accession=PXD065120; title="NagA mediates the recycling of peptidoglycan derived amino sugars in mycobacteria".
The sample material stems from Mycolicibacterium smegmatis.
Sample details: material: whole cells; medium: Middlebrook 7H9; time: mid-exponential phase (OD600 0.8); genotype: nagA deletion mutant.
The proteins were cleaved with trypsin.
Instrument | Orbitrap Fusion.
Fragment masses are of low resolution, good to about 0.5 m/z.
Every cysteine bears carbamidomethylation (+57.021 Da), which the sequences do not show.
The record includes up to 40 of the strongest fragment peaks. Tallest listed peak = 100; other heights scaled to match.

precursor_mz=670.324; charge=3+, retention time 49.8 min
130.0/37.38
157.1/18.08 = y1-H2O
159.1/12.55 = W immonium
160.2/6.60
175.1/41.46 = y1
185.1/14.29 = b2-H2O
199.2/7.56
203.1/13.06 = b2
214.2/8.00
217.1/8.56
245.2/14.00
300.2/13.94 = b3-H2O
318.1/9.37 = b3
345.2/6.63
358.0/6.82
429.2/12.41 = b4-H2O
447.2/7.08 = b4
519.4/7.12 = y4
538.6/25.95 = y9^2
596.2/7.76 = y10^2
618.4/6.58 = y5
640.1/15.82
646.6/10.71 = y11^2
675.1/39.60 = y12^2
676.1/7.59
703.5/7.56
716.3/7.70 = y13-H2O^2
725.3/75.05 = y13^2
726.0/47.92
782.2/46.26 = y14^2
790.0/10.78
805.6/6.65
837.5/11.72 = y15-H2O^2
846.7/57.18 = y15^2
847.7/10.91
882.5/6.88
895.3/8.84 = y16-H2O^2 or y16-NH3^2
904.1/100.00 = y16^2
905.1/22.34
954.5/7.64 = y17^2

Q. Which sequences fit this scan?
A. TTDEITGTDRDVSVGTWR
Match confidence: 0.99

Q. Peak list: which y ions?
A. y1, y4, y5, y9, y10, y11, y12, y13, y14, y15, y16 and y17.